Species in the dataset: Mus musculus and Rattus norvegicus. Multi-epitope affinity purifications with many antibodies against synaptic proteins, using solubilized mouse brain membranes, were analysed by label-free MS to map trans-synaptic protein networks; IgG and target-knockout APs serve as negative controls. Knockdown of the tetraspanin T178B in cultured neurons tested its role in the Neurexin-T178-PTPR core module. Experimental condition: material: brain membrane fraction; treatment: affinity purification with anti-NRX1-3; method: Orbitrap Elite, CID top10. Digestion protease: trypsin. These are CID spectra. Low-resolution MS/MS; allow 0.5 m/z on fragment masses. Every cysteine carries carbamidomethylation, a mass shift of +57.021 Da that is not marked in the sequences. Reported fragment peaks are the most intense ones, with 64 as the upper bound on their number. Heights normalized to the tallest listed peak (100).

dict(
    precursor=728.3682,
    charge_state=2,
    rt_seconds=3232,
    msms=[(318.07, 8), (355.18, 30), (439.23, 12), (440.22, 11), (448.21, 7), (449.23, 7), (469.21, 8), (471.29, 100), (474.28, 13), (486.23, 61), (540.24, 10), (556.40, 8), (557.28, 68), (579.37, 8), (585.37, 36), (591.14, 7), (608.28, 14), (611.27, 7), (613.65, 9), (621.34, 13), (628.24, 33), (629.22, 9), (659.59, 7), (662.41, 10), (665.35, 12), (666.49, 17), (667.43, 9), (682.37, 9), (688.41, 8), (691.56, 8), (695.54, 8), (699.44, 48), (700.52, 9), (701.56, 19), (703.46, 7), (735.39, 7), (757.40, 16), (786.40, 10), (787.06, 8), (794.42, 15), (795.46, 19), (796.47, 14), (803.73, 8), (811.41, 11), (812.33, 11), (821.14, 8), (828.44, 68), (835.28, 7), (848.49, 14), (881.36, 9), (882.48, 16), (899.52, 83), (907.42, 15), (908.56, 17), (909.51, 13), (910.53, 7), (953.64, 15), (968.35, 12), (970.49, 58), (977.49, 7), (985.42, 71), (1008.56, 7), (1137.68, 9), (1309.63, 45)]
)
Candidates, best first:
1) (fo)-VLNMAAENNPNIK, 0.90
PTMs: formylation on the N-terminus
Cleavages seen: 9 of 12
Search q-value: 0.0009
Measured neutral mass: 1454.722 Da
Residues the ladder does not order: V1-L2, P10-I12
Ion assignments: {"355.18": "b3", "469.21": "b4-NH3", "471.29": "y4", "486.23": "b4", "540.24": "b5-NH3", "557.28": "b5", "585.37": "y5", "608.28": "y11 2+", "611.27": "b6-NH3", "628.24": "b6", "629.22": "b6 13C", "682.37": "y6-NH3", "699.44": "y6", "700.52": "y6 13C", "757.40": "b7", "811.41": "y7-NH3", "828.44": "y7", "882.48": "y8-NH3", "899.52": "y8", "968.35": "b9-NH3", "970.49": "y9", "985.42": "b9", "1309.63": "b12"}